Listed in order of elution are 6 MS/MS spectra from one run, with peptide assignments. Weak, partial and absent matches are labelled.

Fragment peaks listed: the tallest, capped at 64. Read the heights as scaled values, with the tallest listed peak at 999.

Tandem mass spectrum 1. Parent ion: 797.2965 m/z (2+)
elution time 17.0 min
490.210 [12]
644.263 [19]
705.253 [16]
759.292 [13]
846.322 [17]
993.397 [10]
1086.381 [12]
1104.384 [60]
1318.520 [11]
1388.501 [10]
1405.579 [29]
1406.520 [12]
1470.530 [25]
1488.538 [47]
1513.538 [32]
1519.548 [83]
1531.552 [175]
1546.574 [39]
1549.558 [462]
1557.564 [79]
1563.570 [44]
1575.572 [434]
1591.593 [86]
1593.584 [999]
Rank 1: no confident match

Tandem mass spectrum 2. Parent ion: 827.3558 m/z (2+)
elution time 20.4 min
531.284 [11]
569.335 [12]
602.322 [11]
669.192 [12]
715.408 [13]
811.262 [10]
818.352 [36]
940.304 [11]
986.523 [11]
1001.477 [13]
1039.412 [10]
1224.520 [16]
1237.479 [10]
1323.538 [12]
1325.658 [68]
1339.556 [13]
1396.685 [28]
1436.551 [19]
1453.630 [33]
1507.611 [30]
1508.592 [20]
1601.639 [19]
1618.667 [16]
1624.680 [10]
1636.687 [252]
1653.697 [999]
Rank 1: SNLDANAAELANAQAK and an iron(III) ion in place of three protons (+52.911 Da), position not fixed by the fragments - about even, 40%
Peak identities:
531.284 [11] (y5)
569.335 [12] (n/a)
602.322 [11] (y6)
669.192 [12] (n/a)
715.408 [13] (y7)
811.262 [10] (n/a)
818.352 [36] (precursor-H2O^2+)
940.304 [11] (n/a)
986.523 [11] (y10)
1001.477 [13] (n/a)
1039.412 [10] (n/a)
1224.520 [16] (n/a)
1237.479 [10] (b12)
1323.538 [12] (n/a)
1325.658 [68] (n/a)
1339.556 [13] (y13)
1396.685 [28] (n/a)
1436.551 [19] (b14)
1453.630 [33] (n/a)
1507.611 [30] (b15)
1508.592 [20] (n/a)
1601.639 [19] (n/a)
1618.667 [16] (n/a)
1624.680 [10] (n/a)
1636.687 [252] (n/a)
1653.697 [999] (precursor)

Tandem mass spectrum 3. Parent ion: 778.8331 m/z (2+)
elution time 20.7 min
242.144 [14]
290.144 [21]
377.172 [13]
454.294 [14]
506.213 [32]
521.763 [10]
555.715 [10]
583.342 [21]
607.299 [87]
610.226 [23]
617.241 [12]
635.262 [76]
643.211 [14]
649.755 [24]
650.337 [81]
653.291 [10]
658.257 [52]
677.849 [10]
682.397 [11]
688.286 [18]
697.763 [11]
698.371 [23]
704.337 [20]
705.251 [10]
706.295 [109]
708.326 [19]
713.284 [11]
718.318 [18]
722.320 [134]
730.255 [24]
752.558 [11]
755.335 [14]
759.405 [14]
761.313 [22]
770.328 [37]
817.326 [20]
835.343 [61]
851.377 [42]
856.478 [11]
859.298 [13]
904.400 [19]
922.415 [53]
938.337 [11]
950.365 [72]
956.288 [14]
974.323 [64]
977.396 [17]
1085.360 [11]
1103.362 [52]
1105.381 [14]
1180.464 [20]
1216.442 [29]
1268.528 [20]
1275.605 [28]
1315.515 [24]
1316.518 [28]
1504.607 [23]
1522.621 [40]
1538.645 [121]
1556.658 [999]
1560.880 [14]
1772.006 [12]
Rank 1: IQVLEDEAEESDR and an aluminium ion in place of three protons (+23.958 Da), position not fixed by the fragments - highly likely, 90%
Peak identities:
242.144 [14] (b2)
290.144 [21] (y2)
377.172 [13] (y3)
454.294 [14] (b4)
506.213 [32] (y4)
521.763 [10] (n/a)
555.715 [10] (n/a)
583.342 [21] (n/a)
607.299 [87] (b5)
610.226 [23] (n/a)
617.241 [12] (y5-H2O)
635.262 [76] (y5)
643.211 [14] (n/a)
649.755 [24] (y11-NH3^2+)
650.337 [81] (n/a)
653.291 [10] (n/a)
658.257 [52] (y11^2+)
677.849 [10] (n/a)
682.397 [11] (n/a)
688.286 [18] (y6-H2O)
697.763 [11] (n/a)
698.371 [23] (n/a)
704.337 [20] (n/a)
705.251 [10] (n/a)
706.295 [109] (y6)
708.326 [19] (n/a)
713.284 [11] (y12-H2O^2+)
718.318 [18] (n/a)
722.320 [134] (b6)
730.255 [24] (n/a)
752.558 [11] (n/a)
755.335 [14] (n/a)
759.405 [14] (n/a)
761.313 [22] (n/a)
770.328 [37] (precursor-NH3^2+)
817.326 [20] (y7-H2O)
835.343 [61] (y7)
851.377 [42] (b7)
856.478 [11] (n/a)
859.298 [13] (n/a)
904.400 [19] (b8-H2O)
922.415 [53] (b8)
938.337 [11] (n/a)
950.365 [72] (y8)
956.288 [14] (n/a)
974.323 [64] (n/a)
977.396 [17] (n/a)
1085.360 [11] (y9-H2O)
1103.362 [52] (y9)
1105.381 [14] (n/a)
1180.464 [20] (b10)
1216.442 [29] (y10)
1268.528 [20] (n/a)
1275.605 [28] (n/a)
1315.515 [24] (y11)
1316.518 [28] (y11 isotope)
1504.607 [23] (n/a)
1522.621 [40] (n/a)
1538.645 [121] (n/a)
1556.658 [999] (precursor)
1560.880 [14] (n/a)
1772.006 [12] (n/a)

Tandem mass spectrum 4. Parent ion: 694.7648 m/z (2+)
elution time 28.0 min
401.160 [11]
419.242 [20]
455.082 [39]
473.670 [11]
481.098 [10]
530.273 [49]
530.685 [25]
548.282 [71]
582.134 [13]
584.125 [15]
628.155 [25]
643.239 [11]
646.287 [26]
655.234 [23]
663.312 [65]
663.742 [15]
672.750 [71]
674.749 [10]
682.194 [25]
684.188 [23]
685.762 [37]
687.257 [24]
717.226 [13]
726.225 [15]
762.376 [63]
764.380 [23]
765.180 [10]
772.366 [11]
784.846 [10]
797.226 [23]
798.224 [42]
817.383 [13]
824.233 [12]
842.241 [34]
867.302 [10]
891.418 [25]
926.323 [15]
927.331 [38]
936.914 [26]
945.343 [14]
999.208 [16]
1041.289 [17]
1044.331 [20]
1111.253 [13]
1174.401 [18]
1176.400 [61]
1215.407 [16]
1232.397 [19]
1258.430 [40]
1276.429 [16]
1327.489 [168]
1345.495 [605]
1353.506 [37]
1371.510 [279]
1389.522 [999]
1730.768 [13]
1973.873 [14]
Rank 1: LTDDEVDEMIR, carrying an iron(III) ion in place of three protons (+52.911 Da) at an undetermined site - about even, 40%
Peak identities:
401.160 [11] (n/a)
419.242 [20] (y3)
455.082 [39] (n/a)
473.670 [11] (n/a)
481.098 [10] (n/a)
530.273 [49] (y4-H2O)
530.685 [25] (n/a)
548.282 [71] (y4)
582.134 [13] (n/a)
584.125 [15] (n/a)
628.155 [25] (n/a)
643.239 [11] (n/a)
646.287 [26] (y5-NH3)
655.234 [23] (n/a)
663.312 [65] (y5)
663.742 [15] (n/a)
672.750 [71] (n/a)
674.749 [10] (n/a)
682.194 [25] (n/a)
684.188 [23] (n/a)
685.762 [37] (precursor-H2O^2+)
687.257 [24] (n/a)
717.226 [13] (n/a)
726.225 [15] (b6)
762.376 [63] (y6)
764.380 [23] (n/a)
765.180 [10] (n/a)
772.366 [11] (n/a)
784.846 [10] (n/a)
797.226 [23] (n/a)
798.224 [42] (n/a)
817.383 [13] (n/a)
824.233 [12] (n/a)
842.241 [34] (n/a)
867.302 [10] (n/a)
891.418 [25] (n/a)
926.323 [15] (y7-H2O)
927.331 [38] (n/a)
936.914 [26] (n/a)
945.343 [14] (n/a)
999.208 [16] (n/a)
1041.289 [17] (n/a)
1044.331 [20] (n/a)
1111.253 [13] (n/a)
1174.401 [18] (y9)
1176.400 [61] (n/a)
1215.407 [16] (n/a)
1232.397 [19] (n/a)
1258.430 [40] (y10-NH3)
1276.429 [16] (n/a)
1327.489 [168] (n/a)
1345.495 [605] (n/a)
1353.506 [37] (n/a)
1371.510 [279] (n/a)
1389.522 [999] (n/a)
1730.768 [13] (n/a)
1973.873 [14] (n/a)

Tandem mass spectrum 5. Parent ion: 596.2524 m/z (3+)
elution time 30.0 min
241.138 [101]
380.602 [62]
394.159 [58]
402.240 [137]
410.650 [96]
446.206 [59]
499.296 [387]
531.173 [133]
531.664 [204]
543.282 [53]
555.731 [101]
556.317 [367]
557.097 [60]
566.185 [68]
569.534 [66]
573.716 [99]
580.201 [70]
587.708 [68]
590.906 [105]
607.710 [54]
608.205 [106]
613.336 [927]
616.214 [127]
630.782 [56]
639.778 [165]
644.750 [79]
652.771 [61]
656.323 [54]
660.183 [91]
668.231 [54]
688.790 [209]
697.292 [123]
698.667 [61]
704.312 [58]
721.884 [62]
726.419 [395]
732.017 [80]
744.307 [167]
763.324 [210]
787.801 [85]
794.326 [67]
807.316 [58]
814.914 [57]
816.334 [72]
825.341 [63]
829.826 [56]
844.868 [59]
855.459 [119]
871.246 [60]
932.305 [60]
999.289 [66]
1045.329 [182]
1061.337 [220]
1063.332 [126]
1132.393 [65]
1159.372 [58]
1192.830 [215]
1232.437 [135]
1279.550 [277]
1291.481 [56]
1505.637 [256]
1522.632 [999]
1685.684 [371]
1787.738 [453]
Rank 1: TYEDGLEAELGGPGAVR with an iron(III) ion in place of three protons (+52.911 Da) (unlocalised) - highly likely, 90%
Peak identities:
241.138 [101] (n/a)
380.602 [62] (n/a)
394.159 [58] (b3)
402.240 [137] (y4)
410.650 [96] (n/a)
446.206 [59] (n/a)
499.296 [387] (y5)
531.173 [133] (n/a)
531.664 [204] (n/a)
543.282 [53] (n/a)
555.731 [101] (n/a)
556.317 [367] (y6)
557.097 [60] (n/a)
566.185 [68] (n/a)
569.534 [66] (n/a)
573.716 [99] (n/a)
580.201 [70] (n/a)
587.708 [68] (n/a)
590.906 [105] (n/a)
607.710 [54] (n/a)
608.205 [106] (n/a)
613.336 [927] (y7)
616.214 [127] (n/a)
630.782 [56] (n/a)
639.778 [165] (n/a)
644.750 [79] (n/a)
652.771 [61] (n/a)
656.323 [54] (n/a)
660.183 [91] (n/a)
668.231 [54] (n/a)
688.790 [209] (y14-NH3^2+)
697.292 [123] (y14^2+)
698.667 [61] (n/a)
704.312 [58] (n/a)
721.884 [62] (n/a)
726.419 [395] (y8)
732.017 [80] (n/a)
744.307 [167] (n/a)
763.324 [210] (n/a)
787.801 [85] (n/a)
794.326 [67] (n/a)
807.316 [58] (n/a)
814.914 [57] (n/a)
816.334 [72] (n/a)
825.341 [63] (n/a)
829.826 [56] (n/a)
844.868 [59] (n/a)
855.459 [119] (y9)
871.246 [60] (n/a)
932.305 [60] (n/a)
999.289 [66] (n/a)
1045.329 [182] (n/a)
1061.337 [220] (n/a)
1063.332 [126] (n/a)
1132.393 [65] (n/a)
1159.372 [58] (n/a)
1192.830 [215] (n/a)
1232.437 [135] (n/a)
1279.550 [277] (n/a)
1291.481 [56] (n/a)
1505.637 [256] (n/a)
1522.632 [999] (y15)
1685.684 [371] (y16)
1787.738 [453] (n/a)

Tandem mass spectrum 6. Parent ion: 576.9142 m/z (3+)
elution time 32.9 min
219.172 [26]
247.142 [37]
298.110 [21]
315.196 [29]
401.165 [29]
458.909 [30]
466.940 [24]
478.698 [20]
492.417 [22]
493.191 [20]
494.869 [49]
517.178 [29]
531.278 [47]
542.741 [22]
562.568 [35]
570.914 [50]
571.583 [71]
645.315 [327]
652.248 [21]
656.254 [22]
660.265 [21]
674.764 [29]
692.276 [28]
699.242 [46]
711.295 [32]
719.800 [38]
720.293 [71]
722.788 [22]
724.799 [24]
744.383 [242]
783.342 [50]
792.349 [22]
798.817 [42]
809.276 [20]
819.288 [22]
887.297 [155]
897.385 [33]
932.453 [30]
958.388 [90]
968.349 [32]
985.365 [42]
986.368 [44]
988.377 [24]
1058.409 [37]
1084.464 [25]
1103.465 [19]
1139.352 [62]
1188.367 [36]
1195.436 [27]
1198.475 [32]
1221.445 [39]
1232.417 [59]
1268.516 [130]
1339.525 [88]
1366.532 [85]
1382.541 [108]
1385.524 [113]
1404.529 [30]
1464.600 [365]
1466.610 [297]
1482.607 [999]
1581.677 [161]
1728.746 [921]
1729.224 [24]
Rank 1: FVVDGEWVVNDTAPK with an iron(III) ion in place of three protons (+52.911 Da); the site is not settled - highly likely, 90%
Peak identities:
219.172 [26] (n/a)
247.142 [37] (b2)
298.110 [21] (n/a)
315.196 [29] (n/a)
401.165 [29] (n/a)
458.909 [30] (n/a)
466.940 [24] (n/a)
478.698 [20] (n/a)
492.417 [22] (n/a)
493.191 [20] (n/a)
494.869 [49] (n/a)
517.178 [29] (n/a)
531.278 [47] (y5)
542.741 [22] (n/a)
562.568 [35] (n/a)
570.914 [50] (precursor-H2O^3+)
571.583 [71] (n/a)
645.315 [327] (y6)
652.248 [21] (n/a)
656.254 [22] (n/a)
660.265 [21] (n/a)
674.764 [29] (n/a)
692.276 [28] (y12^2+)
699.242 [46] (n/a)
711.295 [32] (n/a)
719.800 [38] (n/a)
720.293 [71] (n/a)
722.788 [22] (n/a)
724.799 [24] (n/a)
744.383 [242] (y7)
783.342 [50] (n/a)
792.349 [22] (n/a)
798.817 [42] (n/a)
809.276 [20] (n/a)
819.288 [22] (n/a)
887.297 [155] (n/a)
897.385 [33] (n/a)
932.453 [30] (n/a)
958.388 [90] (n/a)
968.349 [32] (n/a)
985.365 [42] (b8)
986.368 [44] (b8 isotope)
988.377 [24] (n/a)
1058.409 [37] (n/a)
1084.464 [25] (n/a)
1103.465 [19] (n/a)
1139.352 [62] (n/a)
1188.367 [36] (n/a)
1195.436 [27] (n/a)
1198.475 [32] (b10)
1221.445 [39] (n/a)
1232.417 [59] (n/a)
1268.516 [130] (y11)
1339.525 [88] (n/a)
1366.532 [85] (n/a)
1382.541 [108] (n/a)
1385.524 [113] (n/a)
1404.529 [30] (n/a)
1464.600 [365] (y13-H2O)
1466.610 [297] (n/a)
1482.607 [999] (y13)
1581.677 [161] (y14)
1728.746 [921] (precursor)
1729.224 [24] (n/a)

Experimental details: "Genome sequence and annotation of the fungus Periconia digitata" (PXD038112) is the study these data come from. The sample is from Periconia digitata. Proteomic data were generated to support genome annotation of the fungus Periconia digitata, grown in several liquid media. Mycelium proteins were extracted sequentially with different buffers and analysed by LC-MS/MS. Recorded for this sample: strain: Y3 (CNCM I-4278); material: mycelium. Digestion: trypsin. Spectra from timsTOF Pro.